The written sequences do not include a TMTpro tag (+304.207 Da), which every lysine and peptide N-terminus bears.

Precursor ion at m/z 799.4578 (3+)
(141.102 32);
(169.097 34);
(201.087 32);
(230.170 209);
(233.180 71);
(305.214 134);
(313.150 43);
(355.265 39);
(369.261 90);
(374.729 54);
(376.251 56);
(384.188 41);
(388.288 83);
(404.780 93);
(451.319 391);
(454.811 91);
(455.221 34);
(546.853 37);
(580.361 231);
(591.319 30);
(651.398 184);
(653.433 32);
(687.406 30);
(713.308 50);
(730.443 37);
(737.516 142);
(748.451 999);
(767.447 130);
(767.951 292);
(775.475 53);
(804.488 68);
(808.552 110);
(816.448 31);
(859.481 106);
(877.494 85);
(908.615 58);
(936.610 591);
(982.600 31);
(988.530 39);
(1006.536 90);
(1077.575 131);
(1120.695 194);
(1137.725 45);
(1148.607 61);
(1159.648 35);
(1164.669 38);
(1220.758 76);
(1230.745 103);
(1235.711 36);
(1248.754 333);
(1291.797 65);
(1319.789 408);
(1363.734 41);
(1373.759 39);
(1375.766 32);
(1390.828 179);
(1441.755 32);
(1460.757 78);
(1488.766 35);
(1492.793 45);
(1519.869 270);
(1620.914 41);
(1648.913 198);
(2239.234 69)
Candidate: KAQPSQAAEEPAEK (99%)
Modified residues: only the fixed ones; Elemental formula: C86[13C]21H177N21[15N]6O33; Monoisotopic mass: 2395.3529 Da; Precursor error: -0.5 ppm; Matched intensity: 77%; From protein: Proteasome subunit alpha type-1 (Psma1, Q9R1P4); Residues: 243-256; Protein's organism: Mus musculus; Neutral mass: 2395.352 Da
What each peak is:
internal-PA-CO 141.102
internal-PA 169.097
internal-AE 201.087
intact tag 305.214
internal-QPS 313.150
b1(2+) 369.261
y4(2+) 374.729
internal-AQPS 384.188
b2(2+) 404.780
y1 451.319
internal-PSQAA 455.221
y2 580.361
y3 651.398
b8-NH3(2+) 687.406
y4-H2O 730.443
b1 737.516
y4 748.451
b2 808.552
b10-NH3(2+) 816.448
y5-H2O 859.481
y5 877.494
a3 908.615
b3 936.610
y6-H2O 988.530
y6 1006.536
y7 1077.575
b5 1120.695
y8 1148.607
a6 1220.758
b6-H2O 1230.745
b6 1248.754
a7 1291.797
b7 1319.789
b8 1390.828
y11 1460.757
b9 1519.869
a10 1620.914
b10 1648.913

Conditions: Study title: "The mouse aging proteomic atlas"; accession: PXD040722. Sample source (organism): Mus musculus. Experimental condition: strain: C57BL/6J; genotype: wild type; mixed in run: ages 6, 15, 24 and 30 months. Proteolytic enzyme: trypsin. Acquisition instrument: Orbitrap Fusion Lumos.